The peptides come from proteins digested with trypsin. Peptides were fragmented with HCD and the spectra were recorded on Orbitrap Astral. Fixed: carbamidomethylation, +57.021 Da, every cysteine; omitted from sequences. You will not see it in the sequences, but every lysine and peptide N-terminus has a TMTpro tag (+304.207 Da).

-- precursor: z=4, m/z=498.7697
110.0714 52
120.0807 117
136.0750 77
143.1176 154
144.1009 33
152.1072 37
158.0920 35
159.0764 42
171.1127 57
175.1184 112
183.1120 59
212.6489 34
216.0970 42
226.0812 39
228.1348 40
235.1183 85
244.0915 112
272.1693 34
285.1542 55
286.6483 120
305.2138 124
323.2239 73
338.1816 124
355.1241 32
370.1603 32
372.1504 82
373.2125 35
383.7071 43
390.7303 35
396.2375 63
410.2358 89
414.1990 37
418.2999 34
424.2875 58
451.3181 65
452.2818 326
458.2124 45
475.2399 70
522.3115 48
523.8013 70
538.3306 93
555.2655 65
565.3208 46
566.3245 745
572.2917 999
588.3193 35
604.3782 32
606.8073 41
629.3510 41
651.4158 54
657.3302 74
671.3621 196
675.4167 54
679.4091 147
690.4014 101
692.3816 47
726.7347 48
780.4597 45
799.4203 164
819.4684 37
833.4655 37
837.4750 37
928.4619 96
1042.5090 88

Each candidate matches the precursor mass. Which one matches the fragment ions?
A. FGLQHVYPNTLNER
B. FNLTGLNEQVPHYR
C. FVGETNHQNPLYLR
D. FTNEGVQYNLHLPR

(B)

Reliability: 99%
Identified fragments: 175.1184 y1; 338.1816 y2; 475.2399 y3; 572.2917 y4; 286.6483 y4^2+; 671.3621 y5; 799.4203 y6; 928.4619 y7; 1042.5090 y8; 606.8073 y10^2+; 657.3302 y11^2+; 452.2818 b1; 566.3245 b2; 679.4091 b3; 780.4597 b4; 837.4750 b5; 158.0920 y1-17; 458.2124 y3-17; 555.2655 y4-17; 819.4684 b5-18; 424.2875 a1; 538.3306 a2; 651.4158 a3; 143.1176 int(GL-28); 159.0764 int(TG); 171.1127 int(GL); 216.0970 int(NE-28); 226.0812 int(NE-18); 228.1348 int(NL); 235.1183 int(PH); 244.0915 int(NE); 285.1542 int(GLN); 372.1504 int(NEQ); 414.1990 int(GLNE); 110.0714 Imm-H; 120.0807 Imm-F; 136.0750 Imm-Y; 305.2138 cleaved tag